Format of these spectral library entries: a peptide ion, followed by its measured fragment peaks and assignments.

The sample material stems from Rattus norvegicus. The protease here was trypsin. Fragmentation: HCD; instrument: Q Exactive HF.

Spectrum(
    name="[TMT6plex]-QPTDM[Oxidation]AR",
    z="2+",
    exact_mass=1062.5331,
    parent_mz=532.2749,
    mz_values=[908.467, 907.476, 906.462, 905.465, 888.468, 843.419, 842.416, 841.419, 825.430, 754.400, 732.356, 706.314, 671.360, 643.347, 642.322, 617.323, 556.330, 522.795, 500.275, 499.771, 491.764, 453.752, 453.259, 393.193, 390.202, 362.207, 358.229, 331.246, 330.236, 329.194, 313.236, 271.213, 230.171, 217.768, 217.743, 175.144, 175.119, 158.092, 157.109, 112.088],
    intensity_values=[5, 7, 6, 5, 3, 7, 5, 4, 3, 3, 54, 6, 17, 5, 11, 3, 2, 13, 100, 11, 3, 3, 3, 5, 4, 2, 21, 73, 7, 16, 4, 3, 15, 9, 4, 3, 27, 4, 4, 5],
    ann=["", "", "", "", "", "", "", "", "b6-CH4SO", "", "", "y6", "b4", "", "y6-CH4SO", "", "b3", "", "precursor-CH4SO(2+)", "", "", "", "", "y3", "", "", "b1", "", "a1", "y3-CH4SO", "", "", "tag ion", "", "", "", "y1", "y1-NH3", "y1-H2O", "imm. R-NH3"]
)
Reliability: strong, 95%